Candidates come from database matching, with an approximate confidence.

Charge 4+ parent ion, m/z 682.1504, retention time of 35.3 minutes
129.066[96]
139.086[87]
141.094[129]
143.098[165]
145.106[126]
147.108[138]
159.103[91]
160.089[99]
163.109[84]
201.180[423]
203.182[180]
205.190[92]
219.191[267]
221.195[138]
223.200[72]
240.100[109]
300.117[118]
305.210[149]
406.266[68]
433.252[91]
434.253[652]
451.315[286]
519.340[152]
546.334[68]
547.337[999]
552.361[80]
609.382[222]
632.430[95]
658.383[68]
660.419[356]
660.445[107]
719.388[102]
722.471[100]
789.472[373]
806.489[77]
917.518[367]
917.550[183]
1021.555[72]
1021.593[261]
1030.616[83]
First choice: (+304.21)-ELIEQLQNK(+304.21)PSDLGTK(+304.21), 0.99
Precursor mass error: -2.4 ppm; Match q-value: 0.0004; Protein's organism: Mus musculus; Neutral mass: 2724.572 Da
Marked peaks:
300.117  internal PSD
305.210  cleaved tag
406.266  a1
434.253  b1
451.315  y1
519.340  a2
547.337  b2
552.361  y2
609.382  y3
632.430  a3
660.419  b3
722.471  y4
789.472  b4
917.518  b5
1021.593  y7
1030.616  b6

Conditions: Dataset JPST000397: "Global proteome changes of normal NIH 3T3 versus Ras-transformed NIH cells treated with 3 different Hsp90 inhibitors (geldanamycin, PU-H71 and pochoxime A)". The sample originates from Mus musculus. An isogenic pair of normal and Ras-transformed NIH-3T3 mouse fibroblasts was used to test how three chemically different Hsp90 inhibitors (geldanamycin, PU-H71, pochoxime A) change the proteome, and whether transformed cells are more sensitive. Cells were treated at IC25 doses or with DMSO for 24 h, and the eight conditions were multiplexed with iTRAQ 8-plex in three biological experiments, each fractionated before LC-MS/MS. The sample: material: cultured fibroblast cells; time: 24 h treatment; medium: DMEM with 10% fetal bovine serum; mixed in run: normal NIH-3T3 and Ras-transformed NIH-3T3 cells treated with vehicle (DMSO), geldanamycin, PU-H71 or pochoxime A. Proteins were proteolysed with trypsin. The data come from TripleTOF 5600.